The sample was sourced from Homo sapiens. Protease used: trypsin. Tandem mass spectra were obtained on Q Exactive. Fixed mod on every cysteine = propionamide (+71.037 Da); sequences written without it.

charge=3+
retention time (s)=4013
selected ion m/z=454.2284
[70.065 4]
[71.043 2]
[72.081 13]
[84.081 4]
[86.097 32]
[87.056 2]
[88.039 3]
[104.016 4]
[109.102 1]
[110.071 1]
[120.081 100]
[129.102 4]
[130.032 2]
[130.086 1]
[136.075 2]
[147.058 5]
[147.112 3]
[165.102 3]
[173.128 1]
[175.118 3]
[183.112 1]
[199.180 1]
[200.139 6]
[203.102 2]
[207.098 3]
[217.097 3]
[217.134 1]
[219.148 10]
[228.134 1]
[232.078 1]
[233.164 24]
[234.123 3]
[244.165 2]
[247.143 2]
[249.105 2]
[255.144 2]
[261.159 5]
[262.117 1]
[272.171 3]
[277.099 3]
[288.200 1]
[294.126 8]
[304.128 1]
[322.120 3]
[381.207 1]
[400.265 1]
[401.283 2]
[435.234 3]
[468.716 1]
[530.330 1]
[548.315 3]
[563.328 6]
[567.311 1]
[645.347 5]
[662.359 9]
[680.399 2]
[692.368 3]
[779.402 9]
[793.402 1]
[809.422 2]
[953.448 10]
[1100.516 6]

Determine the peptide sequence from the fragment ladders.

Converting the precursor at m/z 454.2284 (3+) to neutral mass gives 1359.663 Da.

y-ion ladder, read starting at the C-terminus, from H2O plus a proton (19.018):
y1 147.112: +128.094 = K
y2 244.165: +97.053 = P
y3 400.265: +156.100 = R
y4 563.328: +163.063 = Y
y5 692.368: +129.040 = E
y6 779.402: +87.034 = S
y7 953.448: +174.046 = C(+71.04)
y8 1100.516: +147.068 = F
Subtracting the last y ion from MH+: 260.15 = a gap, perhaps F + L/I

Combined: [gap 260.15]FCSEYRPK. These steps give only the mass of each gap.

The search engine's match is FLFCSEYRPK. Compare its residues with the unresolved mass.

- FL: calculated 260.152, observed 260.15
Peptide mass: 1359.665 Da (calculated).

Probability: 0.99
Explained peaks: 147.112 y1+ | 244.165 y2+ | 400.265 y3+ | 563.328 y4+ | 692.368 y5+ | 779.402 y6+ | 953.448 y7+ | 1100.516 y8+ | 261.159 b2+ | 129.102 y1-H2O+ | 130.086 y1-NH3+ | 468.716 y7-NH3++ | 233.164 a2+ | 294.126 internal FC-CO | 322.120 internal FC | 70.065 imm P | 84.081 imm K-NH3 | 86.097 imm L/I | 120.081 imm F | 136.075 imm Y